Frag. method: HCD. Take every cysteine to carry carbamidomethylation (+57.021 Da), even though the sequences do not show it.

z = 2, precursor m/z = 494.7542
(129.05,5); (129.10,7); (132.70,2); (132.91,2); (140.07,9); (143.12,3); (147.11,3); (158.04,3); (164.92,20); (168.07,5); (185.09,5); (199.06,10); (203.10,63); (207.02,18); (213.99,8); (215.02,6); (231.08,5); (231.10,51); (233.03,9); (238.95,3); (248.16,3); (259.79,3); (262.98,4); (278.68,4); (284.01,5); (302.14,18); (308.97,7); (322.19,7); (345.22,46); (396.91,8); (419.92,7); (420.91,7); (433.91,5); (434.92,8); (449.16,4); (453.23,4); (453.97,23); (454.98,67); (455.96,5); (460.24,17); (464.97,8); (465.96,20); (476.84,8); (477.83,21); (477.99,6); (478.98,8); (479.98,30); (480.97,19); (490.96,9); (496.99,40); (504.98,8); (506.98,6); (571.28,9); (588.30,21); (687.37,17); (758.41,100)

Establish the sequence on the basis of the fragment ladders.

Precursor neutral mass is 987.494 Da (m/z 494.7542, charge state 2+).

For the y series, read from the C-terminus and start from water plus a proton (19.018):
y1 147.11: +128.09 = K
y2 248.16: +101.05 = T
y3 345.22: +97.06 = P
y4 460.24: +115.02 = D
y5 588.30: +128.06 = Q
y6 687.37: +99.07 = V
y7 758.41: +71.04 = A
The gap from the last y ion to the whole peptide (MH+) is 230.09, which corresponds to a gap consistent with E + T, or M + V

b ions read from the N-terminal end; the starting point is a proton (1.007):
b2 231.10: +230.09 = a gap consistent with E + T, or M + V
b3 302.14: +71.04 = A

Partial sequence: [230.09 Da]AVQDPTK.

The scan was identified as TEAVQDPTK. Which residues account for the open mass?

The gap of 230.09 is TE, calculated 230.090.
The peptide's calculated mass is 987.487 Da.

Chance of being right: 99%
Annotation:
129.10	y1-18
147.11	y1
203.10	a2
231.10	b2
248.16	y2
302.14	b3
345.22	y3
460.24	y4
571.28	y5-17
588.30	y5
687.37	y6
758.41	y7